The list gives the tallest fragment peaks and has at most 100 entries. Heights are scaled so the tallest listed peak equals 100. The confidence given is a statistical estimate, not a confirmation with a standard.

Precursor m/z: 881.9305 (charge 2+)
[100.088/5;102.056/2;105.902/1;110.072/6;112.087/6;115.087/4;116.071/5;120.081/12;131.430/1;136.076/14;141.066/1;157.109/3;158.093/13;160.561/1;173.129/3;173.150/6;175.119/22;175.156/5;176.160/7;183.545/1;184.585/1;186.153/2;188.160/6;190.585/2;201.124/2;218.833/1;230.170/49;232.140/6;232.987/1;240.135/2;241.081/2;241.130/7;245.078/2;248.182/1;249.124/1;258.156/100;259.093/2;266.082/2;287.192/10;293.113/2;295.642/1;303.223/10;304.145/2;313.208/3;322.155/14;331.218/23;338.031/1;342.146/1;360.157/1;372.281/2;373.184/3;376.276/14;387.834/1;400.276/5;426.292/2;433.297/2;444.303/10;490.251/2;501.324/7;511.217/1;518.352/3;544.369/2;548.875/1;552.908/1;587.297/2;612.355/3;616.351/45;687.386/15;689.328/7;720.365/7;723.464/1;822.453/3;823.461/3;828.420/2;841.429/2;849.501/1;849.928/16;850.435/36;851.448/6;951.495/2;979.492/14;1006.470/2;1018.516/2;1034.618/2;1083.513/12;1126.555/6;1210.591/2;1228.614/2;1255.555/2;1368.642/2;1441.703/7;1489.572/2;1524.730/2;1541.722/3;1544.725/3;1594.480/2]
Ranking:
#1 [TMT6plex]-TLGDAYEFTVDM[Oxidation]R - 0.99
Theoretical neutral mass: 1761.8446 Da
Precursor error: +1.0 ppm
Cleavages seen: 9 of 12
Stretches of unproven order: Y6-E7, T9-D11
Interpreted peaks: {"imm E": 102.056, "imm R-17": 112.087, "imm F": 120.081, "imm Y": 136.076, "y1-18": 157.109, "y1-17": 158.093, "y1": 175.119, "whole tag": 230.170, "y2-64": 258.156, "a1": 303.223, "y2-18": 304.145, "y2": 322.155, "b1": 331.218, "y3-64": 373.184, "b2-18": 426.292, "b2": 444.303, "b3": 501.324, "int(AYEF)": 511.217, "b4": 616.351, "b5": 687.386, "y6-64": 720.365, "parent-64^2+": 849.928, "a7": 951.495, "b7": 979.492, "y9-64": 1083.513, "b8": 1126.555, "y11-64": 1255.555, "y12-64": 1368.642, "b11": 1441.703}

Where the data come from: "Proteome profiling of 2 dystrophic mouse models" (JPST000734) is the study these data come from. The sample was taken from Mus musculus. Experimental condition: strain: C57BL/6 background; material: tibialis anterior muscle; health: mixed: healthy and Duchenne muscular dystrophy models; time: 80 weeks of age; multiplexed genotypes: wild type, mdx, mdx52 (3 mice each); fraction: IEF fraction 01. Digestion of the proteins employed trypsin. Acquisition details: instrument Q Exactive, fragmentation HCD.